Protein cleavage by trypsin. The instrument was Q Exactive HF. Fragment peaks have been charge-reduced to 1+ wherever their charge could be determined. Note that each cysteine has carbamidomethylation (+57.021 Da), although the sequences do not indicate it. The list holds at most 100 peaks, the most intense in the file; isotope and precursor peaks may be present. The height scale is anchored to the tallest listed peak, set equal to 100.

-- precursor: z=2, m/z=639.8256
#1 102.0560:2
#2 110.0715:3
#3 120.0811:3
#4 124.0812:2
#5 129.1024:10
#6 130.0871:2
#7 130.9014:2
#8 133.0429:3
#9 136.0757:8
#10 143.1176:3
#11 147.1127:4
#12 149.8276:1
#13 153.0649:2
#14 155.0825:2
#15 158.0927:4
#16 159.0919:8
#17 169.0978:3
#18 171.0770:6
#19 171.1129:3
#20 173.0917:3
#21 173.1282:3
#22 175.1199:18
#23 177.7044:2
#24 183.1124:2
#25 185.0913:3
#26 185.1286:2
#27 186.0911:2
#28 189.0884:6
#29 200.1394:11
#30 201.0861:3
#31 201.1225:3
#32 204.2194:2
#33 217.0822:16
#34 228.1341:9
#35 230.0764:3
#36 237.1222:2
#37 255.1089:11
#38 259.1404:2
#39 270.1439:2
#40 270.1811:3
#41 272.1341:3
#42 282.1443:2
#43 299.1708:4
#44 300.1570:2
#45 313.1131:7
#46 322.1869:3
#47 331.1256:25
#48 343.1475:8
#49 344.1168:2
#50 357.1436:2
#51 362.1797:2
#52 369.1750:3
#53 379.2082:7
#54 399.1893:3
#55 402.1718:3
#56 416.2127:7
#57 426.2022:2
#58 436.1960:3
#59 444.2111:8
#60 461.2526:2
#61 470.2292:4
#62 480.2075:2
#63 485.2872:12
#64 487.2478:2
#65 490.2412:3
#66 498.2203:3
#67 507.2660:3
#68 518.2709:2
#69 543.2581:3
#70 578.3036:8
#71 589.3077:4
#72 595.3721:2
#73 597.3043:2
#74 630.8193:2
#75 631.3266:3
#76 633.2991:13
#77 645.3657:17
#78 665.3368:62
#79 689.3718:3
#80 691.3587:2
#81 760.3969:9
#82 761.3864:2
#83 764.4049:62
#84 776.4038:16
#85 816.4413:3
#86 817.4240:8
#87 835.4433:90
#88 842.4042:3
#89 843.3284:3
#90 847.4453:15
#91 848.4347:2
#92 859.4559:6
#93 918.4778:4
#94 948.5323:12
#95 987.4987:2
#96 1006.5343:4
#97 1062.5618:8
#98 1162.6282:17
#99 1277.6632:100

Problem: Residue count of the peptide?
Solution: 12 residues in total.

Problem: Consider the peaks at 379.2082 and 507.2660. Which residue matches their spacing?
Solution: Difference 128.0578, in line with glutamine (Q) (residue mass 128.0586).

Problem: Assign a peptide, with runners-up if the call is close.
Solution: {"TDNLAVSAQGFR": 0.99}

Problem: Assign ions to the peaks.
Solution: 120.08 Imm-F, 143.12 internal AV-28, 158.09 y1-17, 171.11 internal AV, 175.12 y1, 185.13 internal LA, 189.09 a2, 200.14 internal NL-28, 217.08 b2, 228.13 internal NL, 230.08 internal DN, 299.17 internal NLA, 313.11 b3-18, 322.19 y2, 331.13 b3, 362.18 y3-17, 379.21 y3, 416.21 a4, 426.20 b4-18, 444.21 b4, 490.24 y4-17, 498.22 b5-17, 507.27 y4, 578.30 y5, 589.31 y11^2+, 630.82 parent-18^2+, 631.33 parent-18^2+ iso1, 665.34 y6, 764.40 y7, 817.42 y8-18, 835.44 y8, 948.53 y9, 1062.56 y10

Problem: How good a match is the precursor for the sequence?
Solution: Error in ppm: +0.2 (calculated m/z 639.8255).

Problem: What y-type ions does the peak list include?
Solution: y1, y2, y3, y4, y5, y6, y7, y8, y9, y10 and y11.

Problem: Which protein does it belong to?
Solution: V-SNARE coiled-coil homology domain-containing protein (BJF96_g5274, A0A2J8EBK2), residues 68 to 79.

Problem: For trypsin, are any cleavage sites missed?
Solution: Zero missed sites.